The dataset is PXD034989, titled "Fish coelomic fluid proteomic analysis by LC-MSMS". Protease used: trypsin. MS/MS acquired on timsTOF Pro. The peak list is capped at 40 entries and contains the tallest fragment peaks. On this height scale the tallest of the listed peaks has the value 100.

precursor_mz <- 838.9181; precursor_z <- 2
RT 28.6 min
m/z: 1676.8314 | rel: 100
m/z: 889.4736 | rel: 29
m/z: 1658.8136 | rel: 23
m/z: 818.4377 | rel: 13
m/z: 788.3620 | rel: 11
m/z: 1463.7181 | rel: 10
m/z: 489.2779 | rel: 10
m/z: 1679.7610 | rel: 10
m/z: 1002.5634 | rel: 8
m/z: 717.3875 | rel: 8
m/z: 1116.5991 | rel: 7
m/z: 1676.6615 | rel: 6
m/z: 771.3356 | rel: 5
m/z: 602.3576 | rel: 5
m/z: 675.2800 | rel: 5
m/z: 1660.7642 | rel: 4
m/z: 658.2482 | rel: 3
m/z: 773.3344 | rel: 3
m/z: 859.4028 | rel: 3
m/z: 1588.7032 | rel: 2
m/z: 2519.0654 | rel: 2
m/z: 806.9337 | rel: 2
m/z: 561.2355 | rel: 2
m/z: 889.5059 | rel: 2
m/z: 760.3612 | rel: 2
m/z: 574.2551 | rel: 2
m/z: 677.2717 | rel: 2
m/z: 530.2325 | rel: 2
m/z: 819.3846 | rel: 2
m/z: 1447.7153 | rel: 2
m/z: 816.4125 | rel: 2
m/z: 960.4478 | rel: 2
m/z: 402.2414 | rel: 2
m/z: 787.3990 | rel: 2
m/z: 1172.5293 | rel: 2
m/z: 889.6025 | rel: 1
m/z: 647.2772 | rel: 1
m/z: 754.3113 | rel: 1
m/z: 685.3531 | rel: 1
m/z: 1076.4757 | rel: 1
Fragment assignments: y3 +LNR at 402.24, y4 +S at 489.28, y5 +I at 602.36, y6 +D at 717.39, y7 +T at 818.44, y8 +A at 889.47, y9 +I at 1002.56, y10 +N at 1116.60, y13 +AM(ox)E at 1463.72, b5 at 561.24, b6 +N at 675.28, b7 +I at 788.36, b8 +A at 859.40, b9 +T at 960.45, b6-17 at 658.25, b7-17 at 771.34, prec at 1676.83
Best match: VNAM(ox)ENIATDISLNR (0.99)
Mods: oxidation on M4
Mass error: +1.0 ppm
Matched intensity: 74%
Cleavages seen: 9 of 14
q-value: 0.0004